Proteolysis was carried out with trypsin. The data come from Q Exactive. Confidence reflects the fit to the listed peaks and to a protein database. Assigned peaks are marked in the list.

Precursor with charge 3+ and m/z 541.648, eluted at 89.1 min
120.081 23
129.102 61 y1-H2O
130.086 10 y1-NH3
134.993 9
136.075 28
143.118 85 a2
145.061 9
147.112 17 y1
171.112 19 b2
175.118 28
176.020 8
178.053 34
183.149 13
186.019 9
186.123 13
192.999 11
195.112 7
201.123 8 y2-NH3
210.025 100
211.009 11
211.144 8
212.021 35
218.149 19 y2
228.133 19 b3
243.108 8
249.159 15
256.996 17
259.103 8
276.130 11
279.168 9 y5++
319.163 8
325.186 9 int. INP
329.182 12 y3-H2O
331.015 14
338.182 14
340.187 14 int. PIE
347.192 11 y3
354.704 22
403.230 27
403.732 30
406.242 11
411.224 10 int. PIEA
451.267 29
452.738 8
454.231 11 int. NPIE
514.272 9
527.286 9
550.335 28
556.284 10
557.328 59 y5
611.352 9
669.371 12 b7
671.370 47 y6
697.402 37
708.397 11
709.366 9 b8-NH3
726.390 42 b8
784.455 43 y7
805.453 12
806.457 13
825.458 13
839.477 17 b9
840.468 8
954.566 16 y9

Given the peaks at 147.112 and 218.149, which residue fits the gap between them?
Gap: 71.037 | Match: alanine (A) | Residue mass: 71.037

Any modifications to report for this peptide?
No.

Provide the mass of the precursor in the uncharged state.
M = (m/z − 1.00728) × 3 = 1621.922 Da.

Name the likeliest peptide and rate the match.
1) GLGKNAQGIINPIEAK [0.99]

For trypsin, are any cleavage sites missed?
The missed-cleavage count is 1, with no cut after K4.

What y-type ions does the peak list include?
y1, y2, y3, y5, y6, y7 and y9.

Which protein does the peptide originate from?
Tuftelin-interacting protein 11 (TFIP11, Q9UBB9, Homo sapiens), residues 167 to 182 (shared; other genes: 1).

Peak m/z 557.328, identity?
That peak, m/z 557.328, is y5: the last 5 residues (PIEAK), charge 1+.